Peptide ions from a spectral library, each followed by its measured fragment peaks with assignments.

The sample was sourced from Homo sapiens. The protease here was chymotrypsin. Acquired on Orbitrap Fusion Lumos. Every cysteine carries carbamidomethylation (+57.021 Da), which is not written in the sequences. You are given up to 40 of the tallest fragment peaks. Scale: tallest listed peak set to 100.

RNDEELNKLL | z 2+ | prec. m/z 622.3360
101.071, 9%;
102.055, 10% E immonium;
110.072, 22%;
120.081, 21%;
129.103, 100%;
136.076, 27%;
165.055, 15%;
171.113, 9%;
182.082, 33%;
197.165, 10%;
200.139, 13%;
201.123, 12%;
210.025, 12%;
226.119, 56%;
243.145, 15% internal NK;
245.187, 13% y2;
303.145, 9%;
339.205, 10%;
386.180, 10% b3;
491.245, 11% b8-H2O++;
491.739, 12% b8-NH3++;
515.225, 9% b4;
542.790, 17%;
547.784, 62% b9-H2O++;
556.790, 86% b9++;
613.331, 19% parent-H2O++;
613.829, 31% parent-NH3++;
616.269, 9% a5;
644.262, 35% b5;
655.706, 15%;
729.363, 10%;
757.347, 59% b6;
869.494, 9%;
870.482, 10%;
871.390, 73% b7;
888.422, 22%;
926.027, 12%;
941.514, 20%;
983.049, 27%;
999.485, 41% b8
Probability: 99%